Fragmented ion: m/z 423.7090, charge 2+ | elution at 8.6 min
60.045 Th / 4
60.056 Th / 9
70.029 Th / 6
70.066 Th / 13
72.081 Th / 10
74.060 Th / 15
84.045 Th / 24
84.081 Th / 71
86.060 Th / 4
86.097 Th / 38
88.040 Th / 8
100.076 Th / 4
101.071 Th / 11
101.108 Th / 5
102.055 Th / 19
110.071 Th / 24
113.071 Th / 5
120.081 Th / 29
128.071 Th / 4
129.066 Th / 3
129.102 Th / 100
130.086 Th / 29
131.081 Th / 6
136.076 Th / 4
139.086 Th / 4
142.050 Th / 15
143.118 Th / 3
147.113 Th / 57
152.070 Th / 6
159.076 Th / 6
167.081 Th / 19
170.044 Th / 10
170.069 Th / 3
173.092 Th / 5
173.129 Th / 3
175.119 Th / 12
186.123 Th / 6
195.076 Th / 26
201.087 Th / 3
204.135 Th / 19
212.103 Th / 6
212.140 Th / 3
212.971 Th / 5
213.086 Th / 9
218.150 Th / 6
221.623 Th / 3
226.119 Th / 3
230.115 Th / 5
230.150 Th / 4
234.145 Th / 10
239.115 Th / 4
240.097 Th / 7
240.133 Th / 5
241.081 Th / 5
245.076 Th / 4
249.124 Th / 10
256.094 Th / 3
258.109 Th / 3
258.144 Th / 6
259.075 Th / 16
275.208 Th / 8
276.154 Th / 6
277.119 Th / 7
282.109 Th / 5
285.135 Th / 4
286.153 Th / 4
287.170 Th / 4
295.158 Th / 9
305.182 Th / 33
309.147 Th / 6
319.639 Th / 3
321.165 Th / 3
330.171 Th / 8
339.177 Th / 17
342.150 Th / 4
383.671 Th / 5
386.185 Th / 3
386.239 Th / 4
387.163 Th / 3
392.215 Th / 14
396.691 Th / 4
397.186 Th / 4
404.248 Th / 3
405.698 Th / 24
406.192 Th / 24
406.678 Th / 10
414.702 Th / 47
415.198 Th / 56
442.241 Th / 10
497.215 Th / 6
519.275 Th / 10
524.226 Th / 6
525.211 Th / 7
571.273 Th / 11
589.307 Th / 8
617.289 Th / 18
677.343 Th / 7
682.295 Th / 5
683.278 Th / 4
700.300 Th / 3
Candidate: QEFHTGK, 95%
Molecular formula: C37H55N11O12 | Monoisotopic mass: 845.4032 Da | Intensity explained: 54% | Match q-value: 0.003 | Organism: Bos taurus | Precursor neutral mass: 845.403 Da
Fragment matches:
74.060 immonium T
84.045 immonium E-H2O
84.081 immonium K-NH3
101.071 a1+
101.108 immonium K
102.055 immonium E
110.071 immonium H
120.081 immonium F
129.102 y1-H2O+
130.086 y1-NH3+
147.113 y1+
186.123 y2-H2O+
204.135 y2+
221.623 y4++
230.115 a2+
240.097 b2-H2O+
241.081 b2-NH3+
258.109 b2+
286.153 y5-H2O++
287.170 y3-H2O+
295.158 y5++
305.182 y3+
386.185 internal-FHT
387.163 b3-H2O+
414.702 parent-H2O++
415.198 parent-NH3++
442.241 y4+
524.226 b4-H2O+
525.211 b4-NH3+
589.307 y5+
682.295 b6-H2O+
683.278 b6-NH3+
700.300 b6+

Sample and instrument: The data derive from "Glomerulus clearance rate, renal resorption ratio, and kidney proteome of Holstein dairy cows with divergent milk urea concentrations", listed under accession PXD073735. The sample was sourced from Bos taurus. Experimental condition: strain: German Holstein; material: kidney cortex and medulla; medium: total mixed ration, 15% crude protein. Digested with trypsin. MS used: Q Exactive HF.